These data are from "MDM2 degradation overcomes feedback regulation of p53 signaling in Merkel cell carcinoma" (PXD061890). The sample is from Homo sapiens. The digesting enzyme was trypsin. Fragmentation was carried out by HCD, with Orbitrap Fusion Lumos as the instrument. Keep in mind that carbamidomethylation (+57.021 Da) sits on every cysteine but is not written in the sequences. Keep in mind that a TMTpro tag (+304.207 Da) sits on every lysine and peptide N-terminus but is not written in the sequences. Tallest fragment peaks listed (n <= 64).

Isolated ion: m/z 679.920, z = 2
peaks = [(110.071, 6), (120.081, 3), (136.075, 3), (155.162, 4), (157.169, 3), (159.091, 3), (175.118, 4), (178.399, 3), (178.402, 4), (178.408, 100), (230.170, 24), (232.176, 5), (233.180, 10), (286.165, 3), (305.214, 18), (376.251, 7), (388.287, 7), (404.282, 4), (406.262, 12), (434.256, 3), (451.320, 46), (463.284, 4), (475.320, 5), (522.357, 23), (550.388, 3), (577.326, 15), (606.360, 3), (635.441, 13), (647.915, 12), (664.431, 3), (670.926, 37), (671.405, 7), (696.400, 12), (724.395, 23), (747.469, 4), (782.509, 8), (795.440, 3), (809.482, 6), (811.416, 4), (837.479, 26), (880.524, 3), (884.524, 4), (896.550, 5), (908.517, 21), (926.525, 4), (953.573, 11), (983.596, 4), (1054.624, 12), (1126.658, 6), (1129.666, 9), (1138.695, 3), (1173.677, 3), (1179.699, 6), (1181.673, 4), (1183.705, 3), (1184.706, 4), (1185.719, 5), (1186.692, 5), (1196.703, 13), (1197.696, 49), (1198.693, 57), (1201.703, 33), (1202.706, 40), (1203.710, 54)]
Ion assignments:
120.08: immonium F
305.21: cleaved tag
406.26: b1
451.32: y1
463.28: b2
522.36: y2
577.33: b3
635.44: y3
671.41: precursor-NH3++
696.40: a4
724.40: b4
782.51: y4
809.48: a5
837.48: b5
880.52: a6
896.55: y5
908.52: b6
953.57: y6
Candidates, best first:
#1 TGNFLAK [0.99]
Modifications: only the fixed ones | Monoisotopic mass: 1357.8215 Da | Explained intensity: 30% | Bonds covered: 6 of 6 | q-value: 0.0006 | Protein: WD repeat-containing protein 81 (WDR81, Q562E7) | Residues: 737-743 | Organism: Homo sapiens | Neutral mass: 1357.825 Da | Order not fixed by the main ion series: none